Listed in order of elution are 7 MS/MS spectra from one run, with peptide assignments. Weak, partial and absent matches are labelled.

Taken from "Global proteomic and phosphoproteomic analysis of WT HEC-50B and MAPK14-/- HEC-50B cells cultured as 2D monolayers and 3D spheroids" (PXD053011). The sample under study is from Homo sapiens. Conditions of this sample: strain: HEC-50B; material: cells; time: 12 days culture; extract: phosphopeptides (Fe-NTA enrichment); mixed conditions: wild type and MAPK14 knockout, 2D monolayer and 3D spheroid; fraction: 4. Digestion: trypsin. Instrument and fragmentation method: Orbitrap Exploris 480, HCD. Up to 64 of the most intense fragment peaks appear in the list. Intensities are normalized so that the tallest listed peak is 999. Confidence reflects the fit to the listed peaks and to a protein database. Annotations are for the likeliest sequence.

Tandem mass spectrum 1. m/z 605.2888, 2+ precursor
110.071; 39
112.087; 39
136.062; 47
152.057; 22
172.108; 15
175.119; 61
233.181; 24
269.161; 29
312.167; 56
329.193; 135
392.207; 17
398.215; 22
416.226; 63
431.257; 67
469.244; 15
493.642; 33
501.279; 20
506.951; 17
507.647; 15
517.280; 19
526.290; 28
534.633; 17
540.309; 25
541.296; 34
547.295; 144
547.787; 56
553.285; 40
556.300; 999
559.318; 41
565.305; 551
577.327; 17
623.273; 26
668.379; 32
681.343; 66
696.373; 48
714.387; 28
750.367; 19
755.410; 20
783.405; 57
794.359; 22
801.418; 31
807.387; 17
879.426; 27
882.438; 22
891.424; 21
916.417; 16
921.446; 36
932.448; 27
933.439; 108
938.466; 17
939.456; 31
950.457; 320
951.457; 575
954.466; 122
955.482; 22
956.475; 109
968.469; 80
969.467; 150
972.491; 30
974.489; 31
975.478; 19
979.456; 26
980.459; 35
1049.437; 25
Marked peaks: nothing assigned
Rank 1: unidentified

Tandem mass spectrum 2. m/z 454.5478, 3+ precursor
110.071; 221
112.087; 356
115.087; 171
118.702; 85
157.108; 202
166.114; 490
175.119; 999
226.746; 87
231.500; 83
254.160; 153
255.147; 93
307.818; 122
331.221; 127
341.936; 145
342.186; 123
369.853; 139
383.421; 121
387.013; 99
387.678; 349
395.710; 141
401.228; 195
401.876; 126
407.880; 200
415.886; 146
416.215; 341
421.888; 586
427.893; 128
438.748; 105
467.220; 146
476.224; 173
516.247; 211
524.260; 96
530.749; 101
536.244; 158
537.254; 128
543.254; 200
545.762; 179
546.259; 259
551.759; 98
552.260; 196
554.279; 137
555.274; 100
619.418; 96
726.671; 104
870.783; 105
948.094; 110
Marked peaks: nothing assigned
Rank 1: no reliable match

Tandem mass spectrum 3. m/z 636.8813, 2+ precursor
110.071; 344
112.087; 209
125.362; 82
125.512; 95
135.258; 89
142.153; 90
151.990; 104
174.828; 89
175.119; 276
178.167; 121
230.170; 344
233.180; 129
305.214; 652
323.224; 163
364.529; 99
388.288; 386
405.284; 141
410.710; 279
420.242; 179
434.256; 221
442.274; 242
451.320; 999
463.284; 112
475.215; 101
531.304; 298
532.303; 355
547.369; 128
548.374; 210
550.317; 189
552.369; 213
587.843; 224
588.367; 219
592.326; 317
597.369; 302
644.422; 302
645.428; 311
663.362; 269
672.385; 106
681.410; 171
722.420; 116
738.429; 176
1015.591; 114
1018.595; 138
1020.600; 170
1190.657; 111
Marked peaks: nothing assigned
Rank 1: unassigned

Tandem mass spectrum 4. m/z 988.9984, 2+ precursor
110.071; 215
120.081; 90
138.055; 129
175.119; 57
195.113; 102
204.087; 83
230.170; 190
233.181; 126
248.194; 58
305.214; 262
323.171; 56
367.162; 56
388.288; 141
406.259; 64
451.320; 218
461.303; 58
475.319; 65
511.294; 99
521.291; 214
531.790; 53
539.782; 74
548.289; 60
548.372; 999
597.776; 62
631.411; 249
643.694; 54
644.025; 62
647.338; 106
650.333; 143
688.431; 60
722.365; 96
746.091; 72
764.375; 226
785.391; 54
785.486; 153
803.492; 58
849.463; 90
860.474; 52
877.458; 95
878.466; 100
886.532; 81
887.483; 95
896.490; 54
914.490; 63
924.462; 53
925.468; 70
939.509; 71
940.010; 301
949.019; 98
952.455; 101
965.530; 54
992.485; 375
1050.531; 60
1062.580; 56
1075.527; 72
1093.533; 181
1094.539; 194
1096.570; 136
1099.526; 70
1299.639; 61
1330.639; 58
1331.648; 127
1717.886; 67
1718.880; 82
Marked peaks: y_1 +K(+304.21) 451.320 | b_2 +(+304.21)-DT 521.291 | b_3 +E 650.333 | b_5 +QV 877.458 | b_6 +D 992.485 | a_5 849.463 | cleaved tag 305.214 | b_5 M+1 878.466
Rank 1: (+304.21)-DTEQVDNWM(+15.99)SK(+304.21), probability 0.65; alternatively none of these, probability 0.35

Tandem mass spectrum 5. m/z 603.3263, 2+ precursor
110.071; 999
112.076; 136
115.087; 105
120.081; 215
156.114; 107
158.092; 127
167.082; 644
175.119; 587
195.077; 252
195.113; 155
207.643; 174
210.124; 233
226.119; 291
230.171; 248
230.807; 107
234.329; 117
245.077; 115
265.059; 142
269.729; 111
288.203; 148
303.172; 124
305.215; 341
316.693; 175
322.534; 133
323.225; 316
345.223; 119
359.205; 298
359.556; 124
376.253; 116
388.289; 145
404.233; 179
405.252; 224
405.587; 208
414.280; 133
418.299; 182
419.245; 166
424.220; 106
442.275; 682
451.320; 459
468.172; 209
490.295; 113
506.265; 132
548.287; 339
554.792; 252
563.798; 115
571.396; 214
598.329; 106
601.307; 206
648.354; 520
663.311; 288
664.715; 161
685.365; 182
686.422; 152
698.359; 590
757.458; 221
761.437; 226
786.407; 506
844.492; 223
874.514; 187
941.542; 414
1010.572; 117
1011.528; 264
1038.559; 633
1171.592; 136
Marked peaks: y_1 +R 175.119 | y_2 +I 288.203 | y_3 +G 345.223 | y_4 +P 442.275 | y_1-NH3 158.092 | cleaved tag 305.215
Rank 1: (+304.21)-GSEGEPGIR, probability 0.35; alternatively (+42.01)-M(+15.99)AALYRPGLR, probability 0.25; alternatively (+304.21)-DQSEPLGR, probability 0.10; alternatively none of these, probability 0.30

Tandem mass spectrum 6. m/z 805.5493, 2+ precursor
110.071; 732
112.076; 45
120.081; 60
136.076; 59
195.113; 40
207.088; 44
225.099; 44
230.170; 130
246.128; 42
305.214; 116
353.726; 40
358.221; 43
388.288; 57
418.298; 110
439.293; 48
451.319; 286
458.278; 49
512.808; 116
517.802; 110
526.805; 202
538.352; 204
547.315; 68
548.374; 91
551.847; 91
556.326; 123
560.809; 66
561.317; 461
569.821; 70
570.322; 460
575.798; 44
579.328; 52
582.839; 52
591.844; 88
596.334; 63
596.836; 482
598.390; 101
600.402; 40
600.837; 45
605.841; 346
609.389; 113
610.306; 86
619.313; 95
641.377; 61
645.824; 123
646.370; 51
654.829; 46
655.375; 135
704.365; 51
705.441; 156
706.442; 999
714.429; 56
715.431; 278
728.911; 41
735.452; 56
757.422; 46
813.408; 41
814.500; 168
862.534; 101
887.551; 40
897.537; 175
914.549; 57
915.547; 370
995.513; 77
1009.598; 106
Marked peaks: nothing assigned
Rank 1: no peptide assigned

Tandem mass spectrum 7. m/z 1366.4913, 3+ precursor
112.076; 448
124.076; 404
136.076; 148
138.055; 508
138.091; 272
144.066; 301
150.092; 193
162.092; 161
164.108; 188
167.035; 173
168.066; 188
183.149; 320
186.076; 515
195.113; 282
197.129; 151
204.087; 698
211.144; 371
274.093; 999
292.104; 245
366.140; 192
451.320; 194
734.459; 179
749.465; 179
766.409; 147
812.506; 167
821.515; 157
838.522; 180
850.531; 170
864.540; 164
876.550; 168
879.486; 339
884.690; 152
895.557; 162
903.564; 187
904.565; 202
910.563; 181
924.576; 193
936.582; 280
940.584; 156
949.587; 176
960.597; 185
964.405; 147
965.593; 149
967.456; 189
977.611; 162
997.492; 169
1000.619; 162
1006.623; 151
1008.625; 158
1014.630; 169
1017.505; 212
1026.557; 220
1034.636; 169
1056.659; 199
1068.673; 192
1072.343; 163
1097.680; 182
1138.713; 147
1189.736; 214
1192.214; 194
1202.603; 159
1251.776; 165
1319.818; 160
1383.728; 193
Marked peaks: nothing assigned
Rank 1: none found